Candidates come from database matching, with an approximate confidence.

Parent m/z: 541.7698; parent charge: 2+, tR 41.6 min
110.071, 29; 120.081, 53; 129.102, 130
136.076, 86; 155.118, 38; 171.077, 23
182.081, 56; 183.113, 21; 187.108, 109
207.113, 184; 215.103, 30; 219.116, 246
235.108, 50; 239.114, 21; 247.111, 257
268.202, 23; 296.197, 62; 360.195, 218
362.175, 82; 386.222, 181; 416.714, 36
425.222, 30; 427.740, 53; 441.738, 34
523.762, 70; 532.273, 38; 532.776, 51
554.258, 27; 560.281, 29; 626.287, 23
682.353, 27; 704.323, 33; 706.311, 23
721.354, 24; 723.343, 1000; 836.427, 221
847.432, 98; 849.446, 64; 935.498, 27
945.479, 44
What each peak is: {"626.29": "y5", "723.34": "y6", "362.18": "y6++", "836.43": "y7", "935.50": "y8", "247.11": "b2", "360.20": "b3", "706.31": "y6-NH3", "183.11": "b2-CH4SO", "296.20": "b3-CH4SO", "219.12": "a2", "136.08": "imm Y"}
Proposed sequence: M(+15.99)VIPNYSSR
Confidence: secure
Mods: oxidation on M1 | Calculated mass: 1081.5226 Da | Mass error: +2.2 ppm | Observed mass: 1081.525 Da

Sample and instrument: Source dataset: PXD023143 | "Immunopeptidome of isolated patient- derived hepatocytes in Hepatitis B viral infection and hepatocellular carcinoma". Organism(s): Homo sapiens. Recorded for this sample: extract: HLA-I bound peptides (immunoprecipitation). Note that the peptides were measured with no protease digestion. The instrument was Orbitrap Fusion Lumos, and the fragmentation method was HCD.